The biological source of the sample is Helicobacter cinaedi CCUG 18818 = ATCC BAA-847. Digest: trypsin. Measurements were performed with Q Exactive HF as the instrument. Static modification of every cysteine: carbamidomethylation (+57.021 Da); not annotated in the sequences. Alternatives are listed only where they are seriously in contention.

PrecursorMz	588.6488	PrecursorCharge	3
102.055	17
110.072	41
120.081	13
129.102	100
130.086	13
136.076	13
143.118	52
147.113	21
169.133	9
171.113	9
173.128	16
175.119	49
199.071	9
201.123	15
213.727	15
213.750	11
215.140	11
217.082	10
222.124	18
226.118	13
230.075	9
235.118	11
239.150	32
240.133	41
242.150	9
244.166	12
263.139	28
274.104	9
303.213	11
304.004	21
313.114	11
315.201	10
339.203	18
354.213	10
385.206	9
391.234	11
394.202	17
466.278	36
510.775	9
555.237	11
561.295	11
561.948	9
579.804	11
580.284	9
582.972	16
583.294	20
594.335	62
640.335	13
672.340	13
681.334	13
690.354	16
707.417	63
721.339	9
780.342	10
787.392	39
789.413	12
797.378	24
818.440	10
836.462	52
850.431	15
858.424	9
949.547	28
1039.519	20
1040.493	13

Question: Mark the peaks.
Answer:
- imm. E, 102.06
- b2-H2O++, 120.08
- imm. Y, 136.08
- y1+, 175.12
- int SE-H2O, 199.07
- int SE, 217.08
- b2-H2O+, 239.15
- b2-NH3+, 240.13
- int IQ, 242.15
- b5-NH3++, 263.14
- int GSE, 274.10
- y2+, 303.21
- b3-NH3+, 339.20
- y5++, 354.21
- y3+, 466.28
- prec-NH3+++, 582.97
- y4+, 594.34
- y11++, 640.34
- y5+, 707.42
- b8-H2O+, 797.38
- y14++, 818.44
- y6+, 836.46
- y7+, 949.55
- b10-NH3+, 1040.49

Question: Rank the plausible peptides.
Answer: QKVEGGSELEIQYKR
Assignment confidence: confident

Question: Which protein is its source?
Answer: Hydrogenase expression/formation protein (hypD, A0AAI8QGJ7), residues 246 to 260.

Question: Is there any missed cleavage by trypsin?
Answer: 2 (after K2 and K14).